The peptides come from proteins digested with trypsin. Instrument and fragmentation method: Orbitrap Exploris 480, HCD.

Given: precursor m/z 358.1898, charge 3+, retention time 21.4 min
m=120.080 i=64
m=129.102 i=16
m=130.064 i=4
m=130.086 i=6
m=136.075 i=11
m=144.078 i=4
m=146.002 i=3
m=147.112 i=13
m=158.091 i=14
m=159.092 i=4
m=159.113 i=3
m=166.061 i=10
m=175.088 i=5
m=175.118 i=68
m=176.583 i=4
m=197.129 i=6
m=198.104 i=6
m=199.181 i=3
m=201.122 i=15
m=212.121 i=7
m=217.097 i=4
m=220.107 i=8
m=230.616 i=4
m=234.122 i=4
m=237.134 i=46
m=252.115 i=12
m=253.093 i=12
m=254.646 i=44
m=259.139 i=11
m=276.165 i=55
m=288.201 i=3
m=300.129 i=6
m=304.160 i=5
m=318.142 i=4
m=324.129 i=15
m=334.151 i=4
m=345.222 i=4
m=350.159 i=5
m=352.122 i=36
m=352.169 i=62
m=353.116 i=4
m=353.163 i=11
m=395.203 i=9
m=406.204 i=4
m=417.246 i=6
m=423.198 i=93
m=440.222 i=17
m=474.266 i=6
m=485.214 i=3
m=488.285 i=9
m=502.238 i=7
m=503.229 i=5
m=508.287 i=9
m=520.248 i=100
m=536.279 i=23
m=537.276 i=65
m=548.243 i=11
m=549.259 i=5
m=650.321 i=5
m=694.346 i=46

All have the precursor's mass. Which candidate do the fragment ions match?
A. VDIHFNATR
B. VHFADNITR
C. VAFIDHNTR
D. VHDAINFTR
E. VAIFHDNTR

Select D (VHDAINFTR). Totals of matched b and y ions: 2 for A, 3 for B, 2 for C, 9 for D and 2 for E.

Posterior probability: 99%
Labelled peaks: {"175.118": "y1", "276.165": "y2", "212.121": "y3²⁺", "537.276": "y4", "237.134": "b2", "176.583": "b3²⁺", "423.198": "b4", "536.279": "b5", "650.321": "b6", "158.091": "y1-NH3", "259.139": "y2-NH3", "406.204": "y3-NH3", "520.248": "y4-NH3", "334.151": "b3-H2O", "395.203": "a4", "508.287": "a5", "253.093": "int. HD", "324.129": "int. HDA", "120.080": "Imm-F"}